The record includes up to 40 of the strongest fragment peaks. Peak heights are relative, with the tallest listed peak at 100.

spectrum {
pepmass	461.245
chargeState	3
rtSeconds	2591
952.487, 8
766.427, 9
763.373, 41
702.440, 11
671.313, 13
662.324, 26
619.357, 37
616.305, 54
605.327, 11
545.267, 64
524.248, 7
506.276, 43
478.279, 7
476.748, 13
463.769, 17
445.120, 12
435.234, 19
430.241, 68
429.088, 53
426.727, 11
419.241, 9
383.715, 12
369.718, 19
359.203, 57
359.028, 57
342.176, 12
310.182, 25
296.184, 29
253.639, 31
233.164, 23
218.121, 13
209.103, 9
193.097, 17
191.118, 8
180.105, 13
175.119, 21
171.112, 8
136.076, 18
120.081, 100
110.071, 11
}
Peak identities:
ion	m/z
y1	175.119
y3	359.203
y3²⁺	180.105
y4	430.241
y5	545.267
y6	616.305
y7	763.373
b4	435.234
b4²⁺	218.121
b5	506.276
b5²⁺	253.639
b6	619.357
b6²⁺	310.182
b7	766.427
b7²⁺	383.715
b9	952.487
b9²⁺	476.748
y3-NH3	342.176
a2	171.112
a5	478.279
int HA	209.103
immonium H	110.071
immonium F	120.081
Putative peptide: PTVHALFADAPSR, probability 99%
PTMs: none
Formula: C62H96N18O18
Backbone bonds with an ion: 8 of 12
Protein: Large ribosomal subunit protein bL17 (rplQ, P73296)
Measured neutral mass: 1380.713 Da
Residues the ladder does not order: P1-H4, P11-S12

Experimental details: The sample material stems from Synechocystis sp. PCC 6803 substr. GT-S. The sample: treatment: BS3 chemical cross-linking. Protein cleavage by trypsin. Instrument = Q Exactive HF.